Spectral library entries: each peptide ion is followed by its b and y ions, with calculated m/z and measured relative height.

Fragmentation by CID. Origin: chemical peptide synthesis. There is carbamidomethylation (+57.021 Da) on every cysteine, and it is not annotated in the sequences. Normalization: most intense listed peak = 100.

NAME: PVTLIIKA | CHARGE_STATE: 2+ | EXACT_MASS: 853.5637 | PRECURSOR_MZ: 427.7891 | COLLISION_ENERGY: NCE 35
{197.128, 30} "b2"
{218.150, 14} "y2"
{298.176, 11} "b3"
{329.729, 1} "y6^2"
{331.234, 9} "y3"
{379.263, 2} "y7^2"
{383.265, 19} "b7^2"
{411.260, 15} "b4"
{444.318, 11} "y4"
{524.344, 26} "b5"
{557.402, 15} "y5"
{637.428, 37} "b6"
{658.450, 100} "y6"
{757.518, 10} "y7"

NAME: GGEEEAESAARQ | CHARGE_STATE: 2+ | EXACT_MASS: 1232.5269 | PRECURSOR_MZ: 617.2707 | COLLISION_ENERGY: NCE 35
{244.093, 3} "b3"
{303.178, 34} "y2"
{373.135, 7} "b4"
{374.215, 43} "y3"
{445.252, 31} "y4"
{495.728, 3} "y9^2"
{502.178, 13} "b5"
{532.284, 62} "y5"
{544.236, 49} "b11^2"
{560.249, 5} "y10^2"
{573.215, 25} "b6"
{588.760, 2} "y11^2"
{661.326, 38} "y6"
{702.258, 36} "b7"
{732.363, 36} "y7"
{789.290, 18} "b8"
{860.327, 25} "b9"
{861.406, 30} "y8"
{931.364, 33} "b10"
{990.449, 7} "y9"
{1087.465, 100} "b11"

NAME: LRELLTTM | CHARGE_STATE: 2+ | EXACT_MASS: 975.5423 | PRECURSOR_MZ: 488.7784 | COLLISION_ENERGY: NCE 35
{150.058, 26} "y1"
{251.106, 65} "y2"
{270.192, 6} "b2"
{313.205, 1} "b5^2"
{352.154, 49} "y3"
{363.729, 2} "b6^2"
{399.235, 6} "b3"
{414.253, 43} "b7^2"
{432.236, 6} "y7^2"
{465.238, 24} "y4"
{512.319, 24} "b4"
{578.322, 2} "y5"
{625.403, 100} "b5"
{707.364, 7} "y6"
{726.451, 95} "b6"
{827.499, 90} "b7"

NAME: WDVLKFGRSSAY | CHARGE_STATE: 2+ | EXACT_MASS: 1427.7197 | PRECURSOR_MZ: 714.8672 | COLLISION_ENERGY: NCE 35
{253.118, 1} "y2"
{302.114, 27} "b2"
{401.182, 31} "b3"
{458.238, 9} "y8^2"
{501.780, 2} "b8^2"
{514.266, 14} "b4"
{545.296, 2} "b9^2"
{564.314, 48} "y10^2"
{583.283, 5} "y5"
{588.812, 6} "b10^2"
{621.828, 12} "y11^2"
{624.330, 17} "b11^2"
{640.305, 38} "y6"
{642.361, 3} "b5"
{787.373, 100} "y7"
{789.429, 14} "b6"
{846.451, 2} "b7"
{915.468, 53} "y8"
{1002.552, 4} "b8"
{1028.552, 27} "y9"
{1127.621, 6} "y10"
{1242.648, 1} "y11"

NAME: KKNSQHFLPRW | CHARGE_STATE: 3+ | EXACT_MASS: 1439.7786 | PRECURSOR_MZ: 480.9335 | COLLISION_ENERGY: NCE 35
{205.097, 2} "y1"
{257.197, 2} "b2"
{359.705, 1} "y5^2"
{362.198, 18} "b6^2"
{428.235, 26} "y6^2"
{435.733, 27} "b7^2"
{458.272, 44} "b4"
{492.275, 8} "b8^2"
{535.780, 3} "y8^2"
{571.335, 40} "y4"
{586.331, 4} "b5"
{592.802, 45} "y9^2"
{618.852, 3} "b10^2"
{656.849, 100} "y10^2"
{718.404, 39} "y5"
{723.390, 3} "b6"
{855.462, 6} "y6"

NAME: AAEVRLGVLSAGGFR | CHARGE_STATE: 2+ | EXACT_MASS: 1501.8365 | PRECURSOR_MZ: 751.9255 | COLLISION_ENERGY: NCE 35
{272.124, 2} "b3"
{371.193, 1} "b4"
{436.230, 2} "y4"
{507.267, 4} "y5"
{527.294, 5} "b5"
{594.299, 9} "y6"
{616.367, 100} "y12^2"
{640.378, 2} "b6"
{680.888, 3} "y13^2"
{697.399, 2} "b7"
{707.383, 11} "y7"
{716.407, 1} "y14^2"
{796.468, 4} "b8"
{806.452, 5} "y8"
{863.473, 20} "y9"
{909.552, 6} "b9"
{976.557, 22} "y10"
{996.584, 3} "b10"
{1067.621, 4} "b11"
{1124.642, 3} "b12"
{1181.664, 4} "b13"
{1328.732, 5} "b14"

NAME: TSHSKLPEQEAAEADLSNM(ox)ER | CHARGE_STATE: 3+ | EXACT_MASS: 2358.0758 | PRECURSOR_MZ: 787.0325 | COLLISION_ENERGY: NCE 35
{304.162, 5} "y2"
{326.146, 2} "b3"
{383.182, 2} "y6^2"
{413.178, 1} "b4"
{440.695, 2} "y7^2"
{451.197, 4} "y3"
{476.214, 2} "y8^2"
{504.759, 2} "b9^2"
{540.735, 2} "y9^2"
{541.273, 4} "b5"
{565.240, 38} "y4"
{569.280, 10} "b10^2"
{576.253, 3} "y10^2"
{604.799, 25} "b11^2"
{611.772, 3} "y11^2"
{640.318, 46} "b12^2"
{652.272, 71} "y5"
{654.357, 21} "b6"
{676.293, 3} "y12^2"
{704.839, 75} "b13^2"
{740.323, 78} "y13^2"
{751.410, 11} "b7"
{765.356, 52} "y6"
{797.871, 31} "b15^2"
{804.844, 1} "y14^2"
{853.370, 17} "y15^2"
{854.413, 100} "b16^2"
{880.452, 52} "b8"
{897.929, 55} "b17^2"
{909.912, 6} "y16^2"
{951.420, 48} "y8"
{954.950, 11} "b18^2"
{973.960, 4} "y17^2"
{1008.511, 7} "b9"
{1017.476, 14} "y18^2"
{1028.468, 21} "b19^2"
{1080.463, 30} "y9"
{1086.005, 4} "y19^2"
{1092.989, 26} "b20^2"
{1137.553, 4} "b10"
{1151.500, 19} "y10"
{1208.591, 4} "b11"
{1222.537, 7} "y11"
{1279.628, 4} "b12"
{1351.579, 2} "y12"

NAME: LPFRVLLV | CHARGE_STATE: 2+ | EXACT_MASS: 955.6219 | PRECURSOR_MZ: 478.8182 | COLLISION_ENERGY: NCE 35
{211.144, 4} "b2"
{231.170, 22} "y2"
{307.195, 1} "b5^2"
{344.254, 3} "y3"
{358.213, 2} "b3"
{363.737, 21} "b6^2"
{373.750, 1} "y6^2"
{420.279, 77} "b7^2"
{422.276, 100} "y7^2"
{443.323, 3} "y4"
{514.314, 2} "b4"
{599.424, 3} "y5"
{613.382, 9} "b5"
{726.466, 57} "b6"
{746.492, 21} "y6"
{839.550, 23} "b7"
{843.545, 10} "y7"